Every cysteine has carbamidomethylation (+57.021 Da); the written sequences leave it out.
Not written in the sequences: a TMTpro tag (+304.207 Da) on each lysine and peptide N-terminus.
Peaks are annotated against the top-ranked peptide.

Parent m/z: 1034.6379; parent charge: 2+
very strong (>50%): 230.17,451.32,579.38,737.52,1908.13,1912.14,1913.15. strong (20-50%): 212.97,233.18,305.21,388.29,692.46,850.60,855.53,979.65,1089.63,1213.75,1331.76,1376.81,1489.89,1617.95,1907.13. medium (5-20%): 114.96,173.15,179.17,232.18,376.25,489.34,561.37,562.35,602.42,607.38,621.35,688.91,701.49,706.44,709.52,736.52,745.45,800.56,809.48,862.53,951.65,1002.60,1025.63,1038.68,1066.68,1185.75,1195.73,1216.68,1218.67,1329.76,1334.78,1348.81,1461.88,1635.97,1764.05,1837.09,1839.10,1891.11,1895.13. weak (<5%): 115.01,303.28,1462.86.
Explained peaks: 451.32 -> y1, 579.38 -> y2, 737.52 -> b1, 305.21 -> intact tag, 979.65 -> b3, 1376.81 -> b6, 1489.89 -> b7, 850.60 -> b2, 692.46 -> y3, 855.53 -> y4, 1089.63 -> y6, 1617.95 -> b8, 1213.75 -> b5, 1331.76 -> y8, 1066.68 -> b4, 688.91 -> b6²⁺, 1185.75 -> a5, 1002.60 -> y5, 562.35 -> y2-NH3, 1218.67 -> y7, 1025.63 -> precursor-H2O²⁺, 561.37 -> y2-H2O, 607.38 -> b5²⁺, 709.52 -> a1, 951.65 -> a3, 809.48 -> b8²⁺, 1195.73 -> b5-H2O, 1038.68 -> a4, 745.45 -> b7²⁺
Peptide call: KLESFYIQK
Estimated confidence: 0.99
Modifications: only the fixed ones | Theoretical neutral mass: 2067.2550 Da | Mass error: +3.0 ppm | Protein: Beta-hexosaminidase subunit beta (HEXB, P07686) | Protein's organism: Homo sapiens | Precursor neutral mass: 2067.261 Da | Residues whose order the peaks leave open: none

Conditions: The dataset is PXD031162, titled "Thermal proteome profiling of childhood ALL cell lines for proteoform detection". The material is from Homo sapiens. Experimental condition: material: cells; health: childhood B cell precursor acute lymphoblastic leukemia; extract: soluble protein after heat treatment; fraction: 55. Enzyme used for proteolysis: trypsin. The instrument in this experiment was Q Exactive HF; ions were fragmented by HCD.